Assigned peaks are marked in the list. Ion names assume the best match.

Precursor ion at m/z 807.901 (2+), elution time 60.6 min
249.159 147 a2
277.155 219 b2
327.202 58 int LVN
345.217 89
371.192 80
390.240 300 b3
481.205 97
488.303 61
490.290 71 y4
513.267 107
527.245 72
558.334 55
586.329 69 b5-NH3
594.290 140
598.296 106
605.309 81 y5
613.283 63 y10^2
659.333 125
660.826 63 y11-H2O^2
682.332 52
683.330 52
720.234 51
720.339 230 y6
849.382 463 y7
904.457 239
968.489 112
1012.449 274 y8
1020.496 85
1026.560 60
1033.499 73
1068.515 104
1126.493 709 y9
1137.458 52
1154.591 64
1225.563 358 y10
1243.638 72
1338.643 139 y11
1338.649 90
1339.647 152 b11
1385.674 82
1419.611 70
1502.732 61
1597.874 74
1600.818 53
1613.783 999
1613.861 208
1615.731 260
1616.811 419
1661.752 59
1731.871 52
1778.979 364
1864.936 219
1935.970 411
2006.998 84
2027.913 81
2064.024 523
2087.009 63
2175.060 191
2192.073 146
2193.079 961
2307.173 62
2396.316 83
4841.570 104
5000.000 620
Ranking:
1. LYLVNYEDDTLEK | tentative, 50%
2. LYIVNYEDDTLEK | tentative, 50%
The I/L forms fit the peaks equally well.
Observed mass: 1613.787 Da

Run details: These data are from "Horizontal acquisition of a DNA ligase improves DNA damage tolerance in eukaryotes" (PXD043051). Species: Adineta vaga. Conditions of this sample: material: whole animal soluble protein extract. Cleavage enzyme: trypsin. Run on timsTOF Pro.